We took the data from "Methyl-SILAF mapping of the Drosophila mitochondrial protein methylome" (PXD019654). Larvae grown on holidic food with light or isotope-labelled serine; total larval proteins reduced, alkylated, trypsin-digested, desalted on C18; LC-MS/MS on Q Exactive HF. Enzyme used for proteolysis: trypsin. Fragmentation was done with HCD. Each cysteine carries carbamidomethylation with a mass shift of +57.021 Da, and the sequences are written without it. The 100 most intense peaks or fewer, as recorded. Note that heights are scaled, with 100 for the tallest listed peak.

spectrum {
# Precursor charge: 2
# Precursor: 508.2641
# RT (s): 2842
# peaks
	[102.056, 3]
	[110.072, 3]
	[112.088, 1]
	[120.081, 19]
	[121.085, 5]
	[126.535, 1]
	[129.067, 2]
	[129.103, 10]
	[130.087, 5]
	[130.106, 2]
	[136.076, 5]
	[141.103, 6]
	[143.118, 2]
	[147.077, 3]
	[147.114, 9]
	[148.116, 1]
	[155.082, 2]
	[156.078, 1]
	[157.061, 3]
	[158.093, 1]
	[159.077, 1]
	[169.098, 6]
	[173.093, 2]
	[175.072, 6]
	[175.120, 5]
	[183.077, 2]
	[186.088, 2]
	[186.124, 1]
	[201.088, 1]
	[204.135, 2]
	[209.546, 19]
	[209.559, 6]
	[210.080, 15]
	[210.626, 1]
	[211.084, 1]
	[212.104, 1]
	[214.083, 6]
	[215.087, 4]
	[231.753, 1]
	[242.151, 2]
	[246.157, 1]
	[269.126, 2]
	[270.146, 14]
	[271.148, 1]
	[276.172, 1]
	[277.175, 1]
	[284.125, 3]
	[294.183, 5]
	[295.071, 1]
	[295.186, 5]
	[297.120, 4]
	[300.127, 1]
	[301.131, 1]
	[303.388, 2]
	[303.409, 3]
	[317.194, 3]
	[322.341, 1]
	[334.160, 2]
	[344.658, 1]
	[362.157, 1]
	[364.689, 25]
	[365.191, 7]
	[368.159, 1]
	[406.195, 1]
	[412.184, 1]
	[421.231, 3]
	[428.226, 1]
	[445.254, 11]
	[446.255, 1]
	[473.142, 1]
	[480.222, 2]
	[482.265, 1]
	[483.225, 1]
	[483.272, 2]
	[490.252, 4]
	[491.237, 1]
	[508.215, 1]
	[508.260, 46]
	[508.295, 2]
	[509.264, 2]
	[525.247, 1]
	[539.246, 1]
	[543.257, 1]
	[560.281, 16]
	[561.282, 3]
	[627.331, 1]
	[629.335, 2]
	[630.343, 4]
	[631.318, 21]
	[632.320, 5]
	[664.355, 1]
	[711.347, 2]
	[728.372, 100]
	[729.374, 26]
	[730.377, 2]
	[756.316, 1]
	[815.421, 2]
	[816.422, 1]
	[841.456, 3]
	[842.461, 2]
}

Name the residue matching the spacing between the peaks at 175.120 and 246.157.
Measured gap 71.037 versus residue mass 71.037: a match to alanine (A).

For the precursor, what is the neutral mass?
It comes to 1014.514 Da, via (m/z − 1.00728) × 2.

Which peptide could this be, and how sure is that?
1) SSLPADQAAR: 0.99

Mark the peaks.
728.372 is y7, 508.260 is prec++, 729.374 is y7 isotope, 364.689 is y7++, 631.318 is y6, 560.281 is y5, 270.146 is b3-H2O, 445.254 is y4, 365.191 is y7++ isotope, 175.072 is b2, 141.103 is internal-PA-CO, 169.098 is internal-PA, 632.320 is y6 isotope, 175.120 is y1, 284.125 is internal-PAD, 147.077 is a2, 841.456 is y8, 157.061 is b2-H2O, 561.282 is y5 isotope, 421.231 is y8++, 317.194 is y3, 711.347 is y7-NH3, 842.461 is y8 isotope, 730.377 is y7 2nd isotope, 246.157 is y2, 412.184 is internal-PADQ, 112.088 is imm. R-NH3, 428.226 is y4-NH3, 446.255 is y4 isotope, 483.225 is internal-PADQA, 158.093 is y1-NH3, 543.257 is y5-NH3, 271.148 is b3-H2O isotope

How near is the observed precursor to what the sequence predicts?
That is an error of +4.2 ppm, since the calculated m/z is 508.2620.

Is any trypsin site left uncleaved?
No missed sites.